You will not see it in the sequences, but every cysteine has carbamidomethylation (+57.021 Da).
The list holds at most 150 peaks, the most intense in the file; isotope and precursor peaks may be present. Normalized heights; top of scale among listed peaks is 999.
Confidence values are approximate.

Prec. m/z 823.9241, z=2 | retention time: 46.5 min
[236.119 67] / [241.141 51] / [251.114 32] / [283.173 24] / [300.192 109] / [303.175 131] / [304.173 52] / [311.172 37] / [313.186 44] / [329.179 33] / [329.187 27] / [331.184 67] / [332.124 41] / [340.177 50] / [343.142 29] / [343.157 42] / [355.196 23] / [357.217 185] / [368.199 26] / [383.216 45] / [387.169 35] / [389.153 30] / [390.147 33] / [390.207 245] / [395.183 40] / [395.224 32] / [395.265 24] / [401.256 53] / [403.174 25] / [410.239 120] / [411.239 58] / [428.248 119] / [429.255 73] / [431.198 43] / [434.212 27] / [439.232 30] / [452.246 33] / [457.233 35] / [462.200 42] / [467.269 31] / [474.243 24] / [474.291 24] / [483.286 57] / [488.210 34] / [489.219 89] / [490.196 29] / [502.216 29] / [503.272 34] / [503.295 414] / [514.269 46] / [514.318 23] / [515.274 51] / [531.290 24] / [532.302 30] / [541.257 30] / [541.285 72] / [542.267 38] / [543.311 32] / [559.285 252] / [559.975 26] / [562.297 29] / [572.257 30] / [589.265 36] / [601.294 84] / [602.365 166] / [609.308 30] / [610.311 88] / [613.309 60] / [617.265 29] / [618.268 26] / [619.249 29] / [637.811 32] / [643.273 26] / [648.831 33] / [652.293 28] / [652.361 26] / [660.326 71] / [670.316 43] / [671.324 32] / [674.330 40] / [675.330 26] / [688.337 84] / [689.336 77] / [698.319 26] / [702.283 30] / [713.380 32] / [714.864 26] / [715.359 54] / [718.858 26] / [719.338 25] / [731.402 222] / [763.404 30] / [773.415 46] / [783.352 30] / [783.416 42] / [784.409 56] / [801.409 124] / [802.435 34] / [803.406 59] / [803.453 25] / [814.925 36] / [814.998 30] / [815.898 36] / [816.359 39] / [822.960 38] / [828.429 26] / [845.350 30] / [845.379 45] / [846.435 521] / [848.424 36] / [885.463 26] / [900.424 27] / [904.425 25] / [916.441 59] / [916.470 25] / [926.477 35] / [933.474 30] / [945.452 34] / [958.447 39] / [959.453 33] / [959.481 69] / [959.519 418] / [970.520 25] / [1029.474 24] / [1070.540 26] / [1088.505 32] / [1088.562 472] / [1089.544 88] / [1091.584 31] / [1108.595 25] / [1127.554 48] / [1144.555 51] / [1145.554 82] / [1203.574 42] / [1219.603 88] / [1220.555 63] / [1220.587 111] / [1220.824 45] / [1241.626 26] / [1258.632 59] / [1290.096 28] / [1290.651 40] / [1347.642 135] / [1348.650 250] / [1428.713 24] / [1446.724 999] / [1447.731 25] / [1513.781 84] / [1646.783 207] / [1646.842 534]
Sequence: TVVGAMELDEVLSQR
Confidence: 0.99
Could also be: none
Modifications: none; Formula: C69H119N19O25S; Mass error: -0.5 ppm; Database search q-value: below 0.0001; Source protein: Protein QmcA (CCNA_03485, A0A0H3CDE5); Residues: 119-133; Neutral mass: 1645.834 Da; Order taken from the database: Q14-R15
Annotated peaks:
300.192,b3
303.175,y2
357.217,b4
390.207,y3
410.239,b5-H2O
411.239,b5-H2O 13C
428.248,b5
429.255,b5 13C
503.295,y4
541.285,b6-H2O
559.285,b6
601.294,y10-H2O(2+)
602.365,y5
610.311,y10(2+)
670.316,b7-H2O
671.324,b7-H2O 13C
674.330,y12(2+)
688.337,b7
714.864,y13-H2O(2+)
715.359,y13-NH3(2+)
731.402,y6
773.415,y14(2+)
783.416,b8-H2O
801.409,b8
814.925,precursor-H2O(2+)
828.429,y7-H2O
846.435,y7
916.441,b9
959.519,y8
1070.540,y9-H2O
1088.562,y9
1144.555,b11
1219.603,y10
1290.651,y11
1347.642,y12
1428.713,y13-H2O
1446.724,y13
1447.731,y13 13C
1646.842,precursor

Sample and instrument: The sample was taken from Caulobacter vibrioides NA1000. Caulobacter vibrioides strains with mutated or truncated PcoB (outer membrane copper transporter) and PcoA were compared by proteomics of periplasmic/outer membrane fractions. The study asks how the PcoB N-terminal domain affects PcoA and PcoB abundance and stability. Recorded for this sample: strain: NA1000; medium: PYE. Proteolytic enzyme: trypsin. MS/MS acquired on timsTOF Pro.